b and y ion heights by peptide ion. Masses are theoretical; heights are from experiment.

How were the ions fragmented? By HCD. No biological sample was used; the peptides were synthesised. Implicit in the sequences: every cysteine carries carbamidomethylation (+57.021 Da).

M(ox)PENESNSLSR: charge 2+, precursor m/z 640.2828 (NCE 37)
175.119 <29> y1, 245.095 <23> b2, 262.151 <26> y2
374.138 <12> b3, 375.235 <13> y3, 462.267 <27> y4
488.181 <3> b4, 566.765 <25> y10 2+, 576.310 <34> y5
617.224 <1> b5, 663.342 <86> y6, 792.385 <45> y7
906.428 <100> y8, 1035.470 <53> y9, 1132.523 <35> y10

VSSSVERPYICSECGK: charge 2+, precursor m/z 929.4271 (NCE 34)
147.113 <29> y1, 187.108 <23> b2, 204.134 <70> y2
364.165 <100> y3, 493.208 <16> y4, 580.240 <33> y5
635.289 <12> y10 2+, 740.270 <33> y6, 745.384 <33> b7
836.377 <11> y14 2+, 853.354 <19> y7, 879.893 <19> y15 2+
1005.500 <12> b9, 1113.470 <33> y9, 1118.584 <34> b10
1269.571 <12> y10, 1278.615 <16> b11, 1365.647 <13> b12
1398.614 <11> y11, 1494.689 <46> b13, 1654.720 <15> b14

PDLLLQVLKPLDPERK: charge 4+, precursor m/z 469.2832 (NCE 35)
147.113 <10> y1, 213.087 <33> b2, 265.158 <100> y4 2+
303.214 <9> y2, 326.171 <83> b3, 427.740 <21> y7 2+
432.257 <21> y3, 439.255 <43> b4, 491.788 <18> y8 2+
529.309 <56> y4, 548.330 <8> y9 2+, 552.339 <16> b5
597.864 <11> y10 2+, 644.336 <10> y5, 661.893 <10> y11 2+
680.398 <8> b6, 718.435 <7> y12 2+, 757.420 <4> y6
774.977 <3> y13 2+, 779.466 <6> b7, 854.473 <54> y7
892.550 <3> b8, 982.568 <5> y8

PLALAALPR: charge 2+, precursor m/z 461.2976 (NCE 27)
175.119 <1> y1, 211.144 <42> b2, 272.172 <5> y2
282.181 <38> b3, 320.711 <2> y6 2+, 385.256 <4> y3
395.265 <11> b4, 456.293 <22> y4, 466.302 <5> b5
527.330 <45> y5, 537.340 <3> b6, 640.414 <33> y6
711.451 <100> y7, 824.535 <25> y8

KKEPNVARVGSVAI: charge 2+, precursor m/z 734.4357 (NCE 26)
203.139 <5> y2, 257.197 <24> b2, 386.240 <49> b3
541.819 <5> y11 2+, 583.836 <4> b11 2+, 606.341 <4> y12 2+
633.370 <26> b12 2+, 668.888 <54> b13 2+, 670.388 <44> y13 2+
696.404 <4> b6, 701.430 <4> y7, 767.441 <2> b7
772.468 <14> y8, 871.536 <4> y9, 923.542 <2> b8
985.579 <3> y10, 1022.611 <2> b9, 1082.632 <100> y11
1211.674 <34> y12, 1339.769 <5> y13